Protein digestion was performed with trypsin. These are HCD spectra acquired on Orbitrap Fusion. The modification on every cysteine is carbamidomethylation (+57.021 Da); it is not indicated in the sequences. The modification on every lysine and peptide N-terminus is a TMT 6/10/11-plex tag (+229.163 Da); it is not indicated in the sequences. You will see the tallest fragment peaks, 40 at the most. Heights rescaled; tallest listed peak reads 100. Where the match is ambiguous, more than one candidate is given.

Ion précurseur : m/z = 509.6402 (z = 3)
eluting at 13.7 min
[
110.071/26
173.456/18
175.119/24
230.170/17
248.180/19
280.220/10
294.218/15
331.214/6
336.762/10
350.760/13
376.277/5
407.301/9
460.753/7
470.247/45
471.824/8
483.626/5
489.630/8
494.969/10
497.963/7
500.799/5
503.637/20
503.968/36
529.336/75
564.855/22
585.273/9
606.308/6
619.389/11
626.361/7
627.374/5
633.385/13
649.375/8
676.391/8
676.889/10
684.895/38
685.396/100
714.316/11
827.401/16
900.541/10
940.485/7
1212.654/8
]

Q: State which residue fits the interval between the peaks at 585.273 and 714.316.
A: The distance between the peaks is 129.043, which fits the residue mass of glutamate (E), 129.043.

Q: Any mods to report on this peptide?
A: Nope.

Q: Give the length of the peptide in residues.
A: Residues: 9.

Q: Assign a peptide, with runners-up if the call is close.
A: KILEDAHSR, probability 99%

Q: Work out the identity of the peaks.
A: y1 at 175.119, y4 at 470.247, y5 at 585.273, y6 at 714.316, y7 at 827.401, y8 at 940.485, b1++ at 294.218, b2++ at 350.760, b3++ at 407.301, b4++ at 471.824, b5++ at 529.336, b6++ at 564.855, b7++ at 633.385, prec-H2O+++ at 503.637, prec-NH3+++ at 503.968, immonium H at 110.071, cleaved tag at 230.170

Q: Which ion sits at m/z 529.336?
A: m/z 529.336 is due to b5++, that is, the first 5 residues (KILED), charge 2+.

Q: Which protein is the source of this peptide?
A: Unconventional myosin-Vb (MYO5B, Q9ULV0), residues 1000 to 1008.

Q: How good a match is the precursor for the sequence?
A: Compared with the calculated m/z (509.6400), the error amounts to +0.4 ppm.

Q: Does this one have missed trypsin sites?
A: 1 altogether: after K1.